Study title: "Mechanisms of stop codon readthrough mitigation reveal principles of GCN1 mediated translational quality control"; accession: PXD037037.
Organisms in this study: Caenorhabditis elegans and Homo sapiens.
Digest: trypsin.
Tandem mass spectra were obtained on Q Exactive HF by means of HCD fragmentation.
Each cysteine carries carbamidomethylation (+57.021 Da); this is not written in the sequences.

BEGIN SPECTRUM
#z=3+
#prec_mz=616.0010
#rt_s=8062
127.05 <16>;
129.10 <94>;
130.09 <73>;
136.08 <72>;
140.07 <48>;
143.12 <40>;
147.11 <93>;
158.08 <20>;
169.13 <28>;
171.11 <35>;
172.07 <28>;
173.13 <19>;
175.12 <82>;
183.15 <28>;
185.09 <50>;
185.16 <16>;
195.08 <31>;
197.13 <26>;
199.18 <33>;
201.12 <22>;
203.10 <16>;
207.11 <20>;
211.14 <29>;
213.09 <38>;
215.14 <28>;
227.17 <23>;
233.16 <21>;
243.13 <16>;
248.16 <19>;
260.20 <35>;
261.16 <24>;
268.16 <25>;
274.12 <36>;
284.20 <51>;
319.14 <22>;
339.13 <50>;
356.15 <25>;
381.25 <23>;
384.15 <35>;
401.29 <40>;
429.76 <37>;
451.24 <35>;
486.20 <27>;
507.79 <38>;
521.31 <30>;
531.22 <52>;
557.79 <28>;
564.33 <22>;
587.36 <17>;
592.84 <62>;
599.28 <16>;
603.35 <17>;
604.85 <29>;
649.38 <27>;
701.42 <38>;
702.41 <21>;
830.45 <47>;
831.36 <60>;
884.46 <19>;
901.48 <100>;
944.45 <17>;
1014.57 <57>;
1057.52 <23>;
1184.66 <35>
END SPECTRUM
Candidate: ETGNFLGLLAENGRLNK - 0.99
Chemical formula: C80H132N24O26
Theoretical neutral mass: 1844.9745 Da
Precursor error: +3.6 ppm
Matched intensity: 44%
Bonds covered: 10 of 16
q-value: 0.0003
Protein match: Oligomycin sensitivity conferral protein (atp-3, Q7JNG1)
Species: Caenorhabditis elegans
Observed mass: 1844.981 Da
Fragment assignments:
m/z 129.10: y1-H2O
m/z 130.09: y1-NH3
m/z 147.11: y1
m/z 203.10: a2
m/z 213.09: b2-H2O
m/z 261.16: y2
m/z 284.20: int LGL
m/z 319.14: int GNF
m/z 384.15: b4-H2O
m/z 451.24: y8++
m/z 507.79: y9++
m/z 531.22: b5-H2O
m/z 564.33: y10++
m/z 587.36: y5
m/z 592.84: y11++
m/z 649.38: y12++
m/z 701.42: y6
m/z 830.45: y7
m/z 884.46: y8-NH3
m/z 901.48: y8
m/z 1014.57: y9
m/z 1184.66: y11